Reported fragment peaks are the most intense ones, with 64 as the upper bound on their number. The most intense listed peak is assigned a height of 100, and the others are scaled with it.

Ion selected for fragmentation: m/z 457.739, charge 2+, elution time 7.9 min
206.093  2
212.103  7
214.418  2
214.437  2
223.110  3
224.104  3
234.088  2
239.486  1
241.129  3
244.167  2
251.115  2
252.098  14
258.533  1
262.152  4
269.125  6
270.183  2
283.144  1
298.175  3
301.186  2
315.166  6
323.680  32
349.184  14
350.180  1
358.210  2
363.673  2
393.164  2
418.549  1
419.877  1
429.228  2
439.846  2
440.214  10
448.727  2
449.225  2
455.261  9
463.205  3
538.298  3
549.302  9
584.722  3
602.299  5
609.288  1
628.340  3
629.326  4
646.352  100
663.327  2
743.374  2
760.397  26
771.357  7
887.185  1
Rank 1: GPNPK(lac)SSR
Conf.: 90%
Lower-ranked matches: none
Monoisotopic mass: 913.4617 Da
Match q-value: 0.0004
From protein: Nucleolar transcription factor 1 (UBTF, P17480)
Precursor neutral mass: 913.463 Da
Assignments:
212.103	PN internal
241.129	a3
251.115	b3-18
252.098	b3-17
262.152	y2
269.125	b3
270.183	PK(lac)-28 internal
298.175	PK(lac) internal
315.166	y5-17(2+)
323.680	y5(2+)
349.184	y3
429.228	y7(2+)
449.225	prec-17(2+)
549.302	y4
628.340	y5-18
629.326	y5-17
646.352	y5
743.374	y6-17
760.397	y6

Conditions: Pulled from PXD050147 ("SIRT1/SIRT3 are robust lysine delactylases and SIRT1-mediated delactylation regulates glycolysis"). Sample: Homo sapiens. Recorded for this sample: strain: HepG2; material: cells; health: hepatoblastoma; genotype: SIRT1 knockout; extract: lysine lactylation peptide enrichment (pan anti-Kla). Digestion protease: trypsin. Spectra were acquired by HCD fragmentation; the instrument was Q Exactive HF.